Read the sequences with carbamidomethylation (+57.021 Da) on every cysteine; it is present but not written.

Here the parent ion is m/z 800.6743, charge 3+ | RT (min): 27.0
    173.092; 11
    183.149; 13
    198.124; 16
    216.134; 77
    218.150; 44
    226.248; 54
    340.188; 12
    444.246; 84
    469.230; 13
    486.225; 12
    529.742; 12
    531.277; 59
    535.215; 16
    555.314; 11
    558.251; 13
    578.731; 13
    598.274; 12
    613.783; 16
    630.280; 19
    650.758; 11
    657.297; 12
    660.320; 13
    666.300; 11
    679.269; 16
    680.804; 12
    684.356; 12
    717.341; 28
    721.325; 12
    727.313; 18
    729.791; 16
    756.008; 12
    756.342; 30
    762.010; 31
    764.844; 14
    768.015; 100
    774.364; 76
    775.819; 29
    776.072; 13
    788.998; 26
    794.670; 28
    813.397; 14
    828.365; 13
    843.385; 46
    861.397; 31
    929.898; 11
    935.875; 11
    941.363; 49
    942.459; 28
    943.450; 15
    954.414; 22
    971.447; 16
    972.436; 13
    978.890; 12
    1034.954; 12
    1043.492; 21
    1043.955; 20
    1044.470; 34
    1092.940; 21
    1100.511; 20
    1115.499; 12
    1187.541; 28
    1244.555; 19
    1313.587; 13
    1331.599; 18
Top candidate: SKPIEEEETGSGSQS[Phospho]GGESPEAK
Confidence in the match: probable
Alternatives: SKPIEEEETGSGS[Phospho]QSGGESPEAK - outside chance
Same sequence; the site is what is uncertain.
Modifications: phosphorylation on S15
Precursor mass error: -0.1 ppm
Share of listed intensity explained: 74%
Bond coverage: 17 of 22
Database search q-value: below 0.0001
Observed mass: 2399.001 Da
Stretches of unproven order: S1-K2, P3-E5, P20-E21, A22-K23
Ions assigned, taking the likeliest candidate: 218.150: y2, 444.246: y4, 531.277: y5, 660.320: y6, 717.341: y7, 774.364: y8, 941.363: y9, 535.215: y10²⁺, 578.731: y11²⁺, 650.758: y13²⁺, 679.269: y14²⁺, 729.791: y15²⁺, 1092.940: y21²⁺, 216.134: b2, 555.314: b5, 684.356: b6, 813.397: b7, 1043.492: b9, 1100.511: b10, 1187.541: b11, 1244.555: b12, 1331.599: b13, 666.300: b13²⁺, 978.890: b19²⁺, 843.385: y9-H3PO4, 971.447: y10-H3PO4, 486.225: y10-H3PO4²⁺, 529.742: y11-H3PO4²⁺, 1115.499: y12-H3PO4, 558.251: y12-H3PO4²⁺, 630.280: y14-H3PO4²⁺, 680.804: y15-H3PO4²⁺, 1043.955: y21-H3PO4²⁺, 198.124: b2-H2O, 613.783: b12-H2O²⁺, 1313.587: b13-H2O, 657.297: b13-H2O²⁺, 721.325: b14-H2O²⁺, 764.844: b15-H3PO4²⁺, 929.898: b19-H3PO4²⁺, 768.015: precursor-H3PO4³⁺, 794.670: precursor-H2O³⁺, 340.188: internal PIE, 469.230: internal PIEE, 598.274: internal PIEEE, 727.313: internal PIEEEE

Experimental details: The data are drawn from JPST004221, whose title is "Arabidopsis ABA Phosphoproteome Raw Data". Derived from Arabidopsis thaliana. Experimental condition: strain: Col-0; genotype: wild type; material: shoot; treatment: abscisic acid (ABA); dose: 50 µM; time: 90 min; extract: phosphopeptide enrichment (HAMMOC). The peptides come from proteins digested with trypsin. How were the spectra acquired? On Q Exactive, using HCD.